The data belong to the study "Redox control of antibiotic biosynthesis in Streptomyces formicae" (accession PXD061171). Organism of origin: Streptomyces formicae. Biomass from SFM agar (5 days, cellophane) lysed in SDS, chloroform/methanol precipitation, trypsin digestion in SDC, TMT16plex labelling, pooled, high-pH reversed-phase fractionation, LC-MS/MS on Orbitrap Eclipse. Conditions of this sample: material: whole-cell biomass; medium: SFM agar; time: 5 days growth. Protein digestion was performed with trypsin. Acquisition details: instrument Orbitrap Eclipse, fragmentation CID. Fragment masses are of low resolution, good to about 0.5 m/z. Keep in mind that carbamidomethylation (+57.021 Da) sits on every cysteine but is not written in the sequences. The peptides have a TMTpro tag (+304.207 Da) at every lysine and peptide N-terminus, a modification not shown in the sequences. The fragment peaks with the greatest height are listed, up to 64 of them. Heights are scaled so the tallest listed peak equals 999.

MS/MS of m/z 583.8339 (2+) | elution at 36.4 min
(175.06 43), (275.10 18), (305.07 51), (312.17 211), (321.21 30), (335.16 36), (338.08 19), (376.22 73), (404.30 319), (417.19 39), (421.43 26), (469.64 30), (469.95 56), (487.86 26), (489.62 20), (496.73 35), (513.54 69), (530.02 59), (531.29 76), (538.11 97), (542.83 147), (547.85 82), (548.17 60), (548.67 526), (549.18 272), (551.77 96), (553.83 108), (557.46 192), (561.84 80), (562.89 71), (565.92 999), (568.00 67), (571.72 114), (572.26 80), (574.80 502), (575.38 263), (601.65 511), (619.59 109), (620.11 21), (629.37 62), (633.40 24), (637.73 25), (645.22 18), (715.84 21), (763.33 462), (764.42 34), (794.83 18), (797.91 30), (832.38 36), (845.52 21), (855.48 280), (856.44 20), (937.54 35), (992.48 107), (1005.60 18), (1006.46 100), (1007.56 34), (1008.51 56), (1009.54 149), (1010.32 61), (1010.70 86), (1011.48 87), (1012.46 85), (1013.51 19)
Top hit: VPQPEHR
P(correct): 75%
Alternatives: another sequence or form, 25%
Precursor neutral mass: 1165.653 Da
Assignments:
mz,ion
175.06,y(1)
312.17,y(2)
538.11,y(4)
763.33,y(6)
404.30,b(1)
629.37,b(3)
855.48,b(5)
992.48,b(6)
376.22,a(1)
574.80,precursor-H2O^2
764.42,y(6) iso1
856.44,b(5) iso1